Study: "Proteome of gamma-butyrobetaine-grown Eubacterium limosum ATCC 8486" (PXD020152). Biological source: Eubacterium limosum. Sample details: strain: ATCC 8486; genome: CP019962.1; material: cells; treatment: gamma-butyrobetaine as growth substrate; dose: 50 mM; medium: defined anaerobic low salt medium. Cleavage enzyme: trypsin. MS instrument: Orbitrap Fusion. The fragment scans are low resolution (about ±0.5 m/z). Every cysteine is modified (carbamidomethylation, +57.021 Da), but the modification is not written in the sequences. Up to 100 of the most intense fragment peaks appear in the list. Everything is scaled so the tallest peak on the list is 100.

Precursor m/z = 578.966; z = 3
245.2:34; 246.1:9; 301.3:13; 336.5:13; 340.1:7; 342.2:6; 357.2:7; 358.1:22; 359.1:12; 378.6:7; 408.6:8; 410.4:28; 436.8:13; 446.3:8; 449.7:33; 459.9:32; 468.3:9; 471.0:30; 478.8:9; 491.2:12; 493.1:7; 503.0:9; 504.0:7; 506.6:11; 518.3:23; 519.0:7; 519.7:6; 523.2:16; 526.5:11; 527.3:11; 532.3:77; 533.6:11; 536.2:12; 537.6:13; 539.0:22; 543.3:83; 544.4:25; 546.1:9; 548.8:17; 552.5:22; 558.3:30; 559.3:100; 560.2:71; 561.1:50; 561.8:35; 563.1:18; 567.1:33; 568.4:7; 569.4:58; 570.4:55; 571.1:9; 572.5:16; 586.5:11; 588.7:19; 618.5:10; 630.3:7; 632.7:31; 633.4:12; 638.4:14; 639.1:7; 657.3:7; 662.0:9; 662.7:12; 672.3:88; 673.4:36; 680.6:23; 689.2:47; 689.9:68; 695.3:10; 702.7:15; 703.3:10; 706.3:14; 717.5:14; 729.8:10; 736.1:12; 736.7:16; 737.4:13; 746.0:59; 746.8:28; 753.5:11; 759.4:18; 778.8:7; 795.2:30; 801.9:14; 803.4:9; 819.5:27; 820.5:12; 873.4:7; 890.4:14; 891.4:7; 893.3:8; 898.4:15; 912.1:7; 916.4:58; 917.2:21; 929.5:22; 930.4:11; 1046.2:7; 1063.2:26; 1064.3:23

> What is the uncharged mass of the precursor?
Taking the proton mass 1.00728 off the m/z and then multiplying by 3 gives 1733.876 Da.

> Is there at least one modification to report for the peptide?
Modifications to report: none.

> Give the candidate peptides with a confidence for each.
DEIIDDTNFIVELAK [almost certain]

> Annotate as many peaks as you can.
[(245.2, "b2"), (340.1, "b3-H2O"), (358.1, "b3"), (410.4, "y7++"), (449.7, "b8-H2O++"), (532.3, "b9++"), (559.3, "y5"), (588.7, "b10++"), (632.7, "y11++"), (638.4, "b11++"), (672.3, "y6"), (673.4, "y6 isotope"), (689.2, "y12++"), (702.7, "b12++"), (746.0, "y13++"), (759.4, "b13++"), (819.5, "y7"), (820.5, "y7 isotope"), (916.4, "b8"), (917.2, "b8 isotope")]

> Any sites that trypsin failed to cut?
None.

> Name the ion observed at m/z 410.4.
The ion y7++ gives the peak at m/z 410.4; it corresponds to the last 7 residues (FIVELAK), charge 2+.